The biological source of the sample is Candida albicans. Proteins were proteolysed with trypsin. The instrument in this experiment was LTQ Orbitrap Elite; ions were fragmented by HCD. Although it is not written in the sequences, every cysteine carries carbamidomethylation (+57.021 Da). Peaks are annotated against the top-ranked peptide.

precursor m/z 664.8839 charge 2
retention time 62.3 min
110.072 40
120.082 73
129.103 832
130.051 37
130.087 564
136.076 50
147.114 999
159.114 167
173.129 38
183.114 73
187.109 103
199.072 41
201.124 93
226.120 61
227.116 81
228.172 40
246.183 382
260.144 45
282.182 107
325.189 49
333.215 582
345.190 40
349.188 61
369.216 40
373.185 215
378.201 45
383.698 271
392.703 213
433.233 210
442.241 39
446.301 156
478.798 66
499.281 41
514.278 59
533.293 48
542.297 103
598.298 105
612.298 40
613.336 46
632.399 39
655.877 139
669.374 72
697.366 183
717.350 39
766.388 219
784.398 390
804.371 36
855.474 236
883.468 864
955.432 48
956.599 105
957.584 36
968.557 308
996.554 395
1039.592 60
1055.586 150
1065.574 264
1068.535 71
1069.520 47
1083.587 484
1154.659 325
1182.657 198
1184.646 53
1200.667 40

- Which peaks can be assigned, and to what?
    147.114 y(1)+ +K
  246.183 y(2)+ +V
  333.215 y(3)+ +S
  446.301 y(4)+ +I
  632.399 y(6)+ +SV
  478.798 y(9)++ +PQV
  130.051 b(1)+ +[Acetyl]-S
  373.185 b(3)+ +SR
  598.298 b(5)+ +PQ
  697.366 b(6)+ +V
  349.188 b(6)++
  784.398 b(7)+ +S
  392.703 b(7)++
  883.468 b(8)+ +V
  442.241 b(8)++
  996.554 b(9)+ +I
  1083.587 b(10)+ +S
  542.297 b(10)++
  1182.657 b(11)+ +V
  129.103 y(1)-H2O+
  130.087 y(1)-NH3+
  228.172 y(2)-H2O+
  199.072 b(2)-H2O+
  766.388 b(7)-H2O+
  383.698 b(7)-H2O++
  433.233 b(8)-H2O++
  1065.574 b(10)-H2O+
  533.293 b(10)-H2O++
  345.190 a(3)+
  669.374 a(6)+
  855.474 a(8)+
  968.557 a(9)+
  1055.586 a(10)+
  1154.659 a(11)+
  655.877 p-H2O++
  159.114 internal VS-CO
  173.129 internal IS-CO
  183.114 internal IS-H2O
  187.109 internal VS
  201.124 internal IS
  226.120 internal PQ
  325.189 internal PQV

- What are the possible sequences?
  [Acetyl]-SSRPQVSVISVK [0.99]